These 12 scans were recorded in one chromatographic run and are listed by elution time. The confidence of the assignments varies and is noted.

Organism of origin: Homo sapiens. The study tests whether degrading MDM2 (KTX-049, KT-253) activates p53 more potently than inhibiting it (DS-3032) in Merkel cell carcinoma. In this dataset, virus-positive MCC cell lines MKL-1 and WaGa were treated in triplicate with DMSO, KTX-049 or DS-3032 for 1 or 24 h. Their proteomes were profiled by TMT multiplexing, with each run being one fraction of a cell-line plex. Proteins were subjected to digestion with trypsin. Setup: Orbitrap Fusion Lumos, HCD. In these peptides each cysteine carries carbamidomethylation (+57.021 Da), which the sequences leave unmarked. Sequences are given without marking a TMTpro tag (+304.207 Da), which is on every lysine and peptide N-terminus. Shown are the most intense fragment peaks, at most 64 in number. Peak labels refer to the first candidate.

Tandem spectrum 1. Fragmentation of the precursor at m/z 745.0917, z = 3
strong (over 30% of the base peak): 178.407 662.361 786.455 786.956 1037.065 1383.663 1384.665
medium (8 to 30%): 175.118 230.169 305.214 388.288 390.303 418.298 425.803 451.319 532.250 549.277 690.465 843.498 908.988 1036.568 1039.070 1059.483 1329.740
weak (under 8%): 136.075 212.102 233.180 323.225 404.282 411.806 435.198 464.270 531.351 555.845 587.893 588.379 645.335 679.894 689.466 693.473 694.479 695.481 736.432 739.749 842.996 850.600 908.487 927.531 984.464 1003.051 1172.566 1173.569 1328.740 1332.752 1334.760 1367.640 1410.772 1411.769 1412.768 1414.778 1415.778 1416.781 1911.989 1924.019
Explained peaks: y1 at 175.118; y4 at 549.277; y5 at 662.361; y10 at 1059.483; y11 at 1172.566; y13 at 1383.663; y14²⁺ at 908.487; b1 at 418.298; b2 at 850.600; b2²⁺ at 425.803; b4²⁺ at 531.351; b5²⁺ at 587.893; b10²⁺ at 786.455; b11²⁺ at 842.996; y3-NH3 at 435.198; y4-NH3 at 532.250; y5-NH3 at 645.335; a1 at 390.303; internal PN at 212.102; immonium Y at 136.075; cleaved tag at 305.214; b10²⁺ 13C at 786.956; b11²⁺ 13C at 843.498; y11 13C at 1173.569; y13 13C at 1384.665
Candidate sequences: {"LKPNLGN(-17.03)GADLPNYR": 0.70}

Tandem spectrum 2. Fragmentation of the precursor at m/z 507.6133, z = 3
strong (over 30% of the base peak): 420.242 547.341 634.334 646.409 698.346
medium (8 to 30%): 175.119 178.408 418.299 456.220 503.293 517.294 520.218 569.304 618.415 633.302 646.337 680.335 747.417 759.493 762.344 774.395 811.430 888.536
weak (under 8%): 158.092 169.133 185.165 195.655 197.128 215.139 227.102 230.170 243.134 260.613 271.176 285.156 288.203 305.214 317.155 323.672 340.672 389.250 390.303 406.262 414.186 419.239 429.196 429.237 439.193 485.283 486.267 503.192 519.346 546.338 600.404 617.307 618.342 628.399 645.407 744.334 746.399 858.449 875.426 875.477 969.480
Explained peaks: y1 at 175.119; y4 at 520.218; y4²⁺ at 260.613; y5 at 633.302; y5²⁺ at 317.155; y6 at 762.344; y7 at 875.426; b1 at 418.299; b2 at 547.341; b3 at 646.409; b4 at 759.493; b5 at 888.536; y1-NH3 at 158.092; y4-CH4SO at 456.220; y4-NH3 at 503.192; y5-CH4SO at 569.304; y5-CH4SO²⁺ at 285.156; y6-CH4SO at 698.346; y6-H2O at 744.334; y7-CH4SO at 811.430; b3-H2O at 628.399; a1 at 390.303; a2 at 519.346; a3 at 618.415; internal IE-CO at 215.139; internal IE at 243.134; cleaved tag at 305.214
Candidate sequences: {"IEVIEIM(+15.99)T(-18.01)DR": 0.60, "IEVIEIM(+15.99)TD(-18.01)R": 0.30}
These differ only in where the modification sits.

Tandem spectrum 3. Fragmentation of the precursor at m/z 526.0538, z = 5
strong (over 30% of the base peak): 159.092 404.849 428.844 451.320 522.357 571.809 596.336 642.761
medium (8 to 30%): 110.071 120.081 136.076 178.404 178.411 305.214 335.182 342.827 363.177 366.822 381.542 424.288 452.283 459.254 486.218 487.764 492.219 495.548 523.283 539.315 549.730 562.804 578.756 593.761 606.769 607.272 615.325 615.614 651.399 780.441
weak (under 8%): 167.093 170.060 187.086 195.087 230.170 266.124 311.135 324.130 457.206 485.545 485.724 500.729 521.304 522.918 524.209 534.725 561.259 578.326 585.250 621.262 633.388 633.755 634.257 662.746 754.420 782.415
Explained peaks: y1 at 451.320; y2 at 522.357; y3 at 651.399; y4 at 780.441; y5²⁺ at 459.254; y6²⁺ at 487.764; y7²⁺ at 523.283; y8²⁺ at 571.809; y8³⁺ at 381.542; y9²⁺ at 615.325; y12³⁺ at 522.918; y13³⁺ at 561.259; y14³⁺ at 615.614; b1 at 452.283; b2 at 539.315; b3 at 596.336; b4 at 782.415; y3-H2O at 633.388; y8-H2O²⁺ at 562.804; b2-H2O at 521.304; b3-H2O at 578.326; a1 at 424.288; a4 at 754.420; internal GH-CO at 167.093; internal GH at 195.087; internal AGH at 266.124; internal GHE at 324.130; internal PAGH at 363.177; internal PAGHE at 492.219; internal PAGHEE at 621.262; immonium H at 110.071; immonium F at 120.081; immonium Y at 136.076; immonium W at 159.092; cleaved tag at 305.214
Candidate sequences: {"FSGWYDADLSPAGHEEAK and a calcium ion in place of two protons (+37.947 Da), position not fixed by the fragments": 0.90}
Organism: Homo sapiens

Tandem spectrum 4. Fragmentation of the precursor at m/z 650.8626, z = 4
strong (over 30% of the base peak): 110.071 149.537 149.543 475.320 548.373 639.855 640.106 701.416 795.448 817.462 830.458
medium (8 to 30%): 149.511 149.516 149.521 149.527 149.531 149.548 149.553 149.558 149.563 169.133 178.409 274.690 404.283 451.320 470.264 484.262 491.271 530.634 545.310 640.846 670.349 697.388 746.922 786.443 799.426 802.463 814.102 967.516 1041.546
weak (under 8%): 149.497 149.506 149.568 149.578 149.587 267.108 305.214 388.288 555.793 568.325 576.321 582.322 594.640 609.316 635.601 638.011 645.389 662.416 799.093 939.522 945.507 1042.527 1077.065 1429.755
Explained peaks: y1 at 451.320; y2 at 548.373; y2²⁺ at 274.690; y3 at 662.416; y7²⁺ at 555.793; y12²⁺ at 817.462; b1 at 404.283; b2 at 475.320; b4 at 701.416; b5 at 830.458; b6 at 967.516; b6²⁺ at 484.262; b8²⁺ at 582.322; y3-NH3 at 645.389; a5 at 802.463; a6 at 939.522; immonium H at 110.071; cleaved tag at 305.214
Candidate sequences: {"VAPEEHPVLLTEAPLNPK, carrying a calcium ion in place of two protons (+37.947 Da) at an undetermined site": 0.90}

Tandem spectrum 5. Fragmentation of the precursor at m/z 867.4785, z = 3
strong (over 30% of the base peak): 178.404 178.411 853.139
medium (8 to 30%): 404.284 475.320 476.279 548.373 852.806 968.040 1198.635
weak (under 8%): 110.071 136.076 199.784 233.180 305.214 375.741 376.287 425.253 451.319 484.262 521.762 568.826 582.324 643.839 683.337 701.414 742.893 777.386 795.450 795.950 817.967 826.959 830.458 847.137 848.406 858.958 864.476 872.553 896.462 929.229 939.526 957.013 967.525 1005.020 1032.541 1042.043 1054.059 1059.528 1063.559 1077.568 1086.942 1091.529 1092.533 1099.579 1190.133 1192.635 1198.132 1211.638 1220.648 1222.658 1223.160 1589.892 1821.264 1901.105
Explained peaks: y1 at 451.319; y2 at 548.373; y5 at 872.553; y8 at 1211.638; y16²⁺ at 1063.559; b1 at 404.284; b2 at 475.320; b4 at 701.414; b5 at 830.458; b6 at 967.525; b6²⁺ at 484.262; b8²⁺ at 582.324; a1 at 376.287; a6 at 939.526; immonium H at 110.071; cleaved tag at 305.214
Candidate sequences: {"VAPEEHPVLLTEAPLNPK plus a calcium ion in place of two protons (+37.947 Da), site not determined": 0.40}

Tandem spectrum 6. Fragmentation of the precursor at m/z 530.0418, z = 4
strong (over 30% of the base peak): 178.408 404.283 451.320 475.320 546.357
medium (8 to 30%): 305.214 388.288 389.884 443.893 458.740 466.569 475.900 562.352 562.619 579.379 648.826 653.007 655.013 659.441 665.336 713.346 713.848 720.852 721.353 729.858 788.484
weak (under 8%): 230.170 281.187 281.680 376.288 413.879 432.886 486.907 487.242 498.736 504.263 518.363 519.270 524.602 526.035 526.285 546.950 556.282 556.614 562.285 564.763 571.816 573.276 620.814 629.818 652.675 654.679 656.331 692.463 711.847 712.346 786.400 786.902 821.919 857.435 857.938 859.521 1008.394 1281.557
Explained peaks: y1 at 451.320; y2 at 579.379; y3 at 692.463; y7²⁺ at 573.276; y8²⁺ at 629.818; y9²⁺ at 665.336; y10²⁺ at 729.858; y11²⁺ at 786.400; y12²⁺ at 821.919; y13²⁺ at 857.435; b1 at 404.283; b2 at 475.320; b3 at 546.357; b4 at 659.441; b5 at 788.484; b6 at 859.521; y2-NH3 at 562.352; y2-NH3²⁺ at 281.680; y7-NH3²⁺ at 564.763; y8-H2O²⁺ at 620.814; y9-H2O²⁺ at 656.331; y10-H2O²⁺ at 720.852; a1 at 376.288; a3 at 518.363; cleaved tag at 305.214; y10-H2O²⁺ 13C at 721.353; y11²⁺ 13C at 786.902; y13²⁺ 13C at 857.938
Candidate sequences: {"VAAIEALNDGELQK with a calcium ion in place of two protons (+37.947 Da); the site is not settled": 0.90}

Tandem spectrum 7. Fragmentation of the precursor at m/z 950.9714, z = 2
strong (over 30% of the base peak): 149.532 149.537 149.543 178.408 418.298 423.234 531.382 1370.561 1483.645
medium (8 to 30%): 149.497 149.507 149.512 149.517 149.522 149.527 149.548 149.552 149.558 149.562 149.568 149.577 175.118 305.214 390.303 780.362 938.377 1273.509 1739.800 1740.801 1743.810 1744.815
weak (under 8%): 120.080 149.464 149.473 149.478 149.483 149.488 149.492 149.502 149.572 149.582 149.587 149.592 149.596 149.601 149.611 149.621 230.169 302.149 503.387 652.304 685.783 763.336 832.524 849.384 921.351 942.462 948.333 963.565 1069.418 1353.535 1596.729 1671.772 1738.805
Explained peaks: nothing assigned
Candidate sequences: no confident match

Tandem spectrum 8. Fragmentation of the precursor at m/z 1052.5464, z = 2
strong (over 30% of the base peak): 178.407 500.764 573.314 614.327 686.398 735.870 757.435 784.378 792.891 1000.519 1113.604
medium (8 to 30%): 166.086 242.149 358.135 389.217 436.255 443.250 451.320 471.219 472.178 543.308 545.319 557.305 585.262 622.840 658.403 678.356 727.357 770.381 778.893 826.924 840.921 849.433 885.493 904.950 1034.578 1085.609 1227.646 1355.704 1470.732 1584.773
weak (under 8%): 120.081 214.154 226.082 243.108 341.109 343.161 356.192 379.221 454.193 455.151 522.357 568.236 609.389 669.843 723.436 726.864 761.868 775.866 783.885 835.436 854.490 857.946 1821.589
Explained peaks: y1 at 166.086; b1 at 436.255; b2 at 573.314; b3 at 686.398; b4 at 757.435; b5 at 885.493; b6 at 1000.519; b7 at 1113.604; b7²⁺ at 557.305; b8 at 1227.646; b8²⁺ at 614.327; b9 at 1355.704; b9²⁺ at 678.356; b10 at 1470.732; b10²⁺ at 735.870; b11 at 1584.773; b11²⁺ at 792.891; b12²⁺ at 849.433; y3-H2O at 389.217; b9-NH3²⁺ at 669.843; b10-H2O²⁺ at 726.864; b10-NH3²⁺ at 727.357; b11-H2O²⁺ at 783.885; b11-NH3²⁺ at 784.378; b12-NH3²⁺ at 840.921; b13-NH3²⁺ at 904.950; a2 at 545.319; a3 at 658.403; a7 at 1085.609; internal LQ-CO at 214.154; internal LQ at 242.149; internal NQ at 243.108; internal DIN at 343.161; internal INQ at 356.192; internal NQD at 358.135; internal QDIN at 471.219; internal NQDN at 472.178; immonium F at 120.081
Candidate sequences: {"MHIAQDINQDNLQLF": 0.99}
Chemical formula: C86[13C]7H147N23[15N]2O28S | Theoretical neutral mass: 2103.0744 Da | Organism: Homo sapiens

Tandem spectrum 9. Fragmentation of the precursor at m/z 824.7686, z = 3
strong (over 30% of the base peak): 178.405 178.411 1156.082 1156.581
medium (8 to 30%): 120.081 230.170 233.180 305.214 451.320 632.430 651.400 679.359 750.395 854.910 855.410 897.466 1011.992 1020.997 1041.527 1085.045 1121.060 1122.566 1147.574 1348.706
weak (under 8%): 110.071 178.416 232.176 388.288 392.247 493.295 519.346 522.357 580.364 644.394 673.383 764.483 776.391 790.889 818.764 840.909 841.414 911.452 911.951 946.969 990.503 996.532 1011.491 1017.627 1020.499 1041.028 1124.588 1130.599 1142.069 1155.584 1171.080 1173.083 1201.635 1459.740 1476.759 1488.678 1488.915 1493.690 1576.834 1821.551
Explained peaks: y1 at 451.320; y2 at 580.364; y3 at 651.400; y4 at 764.483; y7 at 1130.599; y8 at 1201.635; y9 at 1348.706; y10 at 1476.759; y15²⁺ at 990.503; y16²⁺ at 1041.028; b1 at 392.247; b2 at 493.295; b4 at 679.359; b5 at 750.395; b6 at 897.466; b7 at 996.532; b8 at 1124.588; y10-NH3 at 1459.740; p-H2O³⁺ at 818.764; immonium F at 120.081; cleaved tag at 305.214; y16²⁺ 13C at 1041.527
Candidate sequences: {"STGEAFVQFASQEIAEK + a sodium ion in place of a proton (+21.982 Da) (site open)": 0.90}

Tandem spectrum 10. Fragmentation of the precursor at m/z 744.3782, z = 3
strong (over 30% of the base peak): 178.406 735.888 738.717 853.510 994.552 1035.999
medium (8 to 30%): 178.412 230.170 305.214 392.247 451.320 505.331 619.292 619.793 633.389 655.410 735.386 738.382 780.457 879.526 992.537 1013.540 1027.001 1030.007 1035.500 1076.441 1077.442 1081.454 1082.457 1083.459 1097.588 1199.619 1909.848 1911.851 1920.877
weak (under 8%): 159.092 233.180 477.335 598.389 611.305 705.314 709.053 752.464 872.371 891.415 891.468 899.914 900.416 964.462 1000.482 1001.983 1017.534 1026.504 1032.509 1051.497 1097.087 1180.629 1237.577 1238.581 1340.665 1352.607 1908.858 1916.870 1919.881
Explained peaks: nothing assigned
Candidate sequences: none found

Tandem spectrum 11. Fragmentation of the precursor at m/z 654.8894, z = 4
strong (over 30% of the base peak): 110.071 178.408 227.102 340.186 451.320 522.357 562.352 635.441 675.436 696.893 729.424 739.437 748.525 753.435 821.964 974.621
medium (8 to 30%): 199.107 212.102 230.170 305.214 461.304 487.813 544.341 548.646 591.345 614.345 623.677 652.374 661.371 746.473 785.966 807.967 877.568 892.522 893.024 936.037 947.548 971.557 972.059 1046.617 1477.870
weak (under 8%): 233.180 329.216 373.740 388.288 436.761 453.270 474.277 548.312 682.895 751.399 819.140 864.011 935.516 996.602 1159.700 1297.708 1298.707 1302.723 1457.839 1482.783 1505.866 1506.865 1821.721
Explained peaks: nothing assigned
Candidate sequences: not identified

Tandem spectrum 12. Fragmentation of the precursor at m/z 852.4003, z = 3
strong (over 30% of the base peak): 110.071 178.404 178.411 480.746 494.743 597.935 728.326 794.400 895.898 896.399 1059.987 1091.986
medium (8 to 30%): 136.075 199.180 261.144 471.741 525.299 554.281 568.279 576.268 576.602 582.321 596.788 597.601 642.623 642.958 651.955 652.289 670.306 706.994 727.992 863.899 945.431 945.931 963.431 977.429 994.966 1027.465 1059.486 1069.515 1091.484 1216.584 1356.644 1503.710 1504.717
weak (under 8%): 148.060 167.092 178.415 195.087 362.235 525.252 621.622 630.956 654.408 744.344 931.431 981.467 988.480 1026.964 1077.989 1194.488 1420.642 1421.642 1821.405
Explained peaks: nothing assigned
Candidate sequences: unknown